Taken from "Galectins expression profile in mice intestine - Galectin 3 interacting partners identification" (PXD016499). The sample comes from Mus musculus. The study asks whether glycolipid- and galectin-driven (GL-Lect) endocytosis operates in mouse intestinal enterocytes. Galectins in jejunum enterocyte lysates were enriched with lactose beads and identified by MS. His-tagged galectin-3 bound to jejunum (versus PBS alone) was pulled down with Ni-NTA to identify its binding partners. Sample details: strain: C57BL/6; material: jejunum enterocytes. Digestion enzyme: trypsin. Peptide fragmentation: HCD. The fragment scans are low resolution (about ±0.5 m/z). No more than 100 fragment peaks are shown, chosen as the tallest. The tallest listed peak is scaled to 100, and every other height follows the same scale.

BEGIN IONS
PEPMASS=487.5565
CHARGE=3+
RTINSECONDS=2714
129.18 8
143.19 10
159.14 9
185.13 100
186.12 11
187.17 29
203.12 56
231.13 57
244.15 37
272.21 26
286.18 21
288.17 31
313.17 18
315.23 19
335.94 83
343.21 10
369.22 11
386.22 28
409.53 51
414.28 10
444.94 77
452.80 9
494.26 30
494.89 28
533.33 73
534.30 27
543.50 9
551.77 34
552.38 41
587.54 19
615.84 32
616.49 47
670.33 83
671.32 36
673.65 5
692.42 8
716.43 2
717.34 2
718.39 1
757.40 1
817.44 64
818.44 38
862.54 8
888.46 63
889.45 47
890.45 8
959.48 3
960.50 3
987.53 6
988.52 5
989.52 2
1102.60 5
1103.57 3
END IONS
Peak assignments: a2 203.12 | b2 231.13 | y2 272.21 | b3 288.17 | y5++ 335.94 | y3-NH3 369.22 | y3 386.22 | y6++ 409.53 | y7++ 444.94 | y8++ 494.26 | y4 533.33 | y4 isotope 534.30 | y9++ 551.77 | y10++ 587.54 | y11++ 615.84 | y5 670.33 | y5 isotope 671.32 | y12++ 673.65 | y6 817.44 | y6 isotope 818.44 | y7 888.46 | y8 987.53 | y8 isotope 988.52 | y9 1102.60 | y9 isotope 1103.57
Top hit: DDGADVAFHFNPR
Estimated confidence: 99%
Modifications: none; Chemical formula: C64H89N19O21; Theoretical neutral mass: 1459.6480 Da; Mass error: -0.3 ppm; Matched intensity: 65%; Cleavages seen: 11 of 12; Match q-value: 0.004; Termini: one end was not made by the enzyme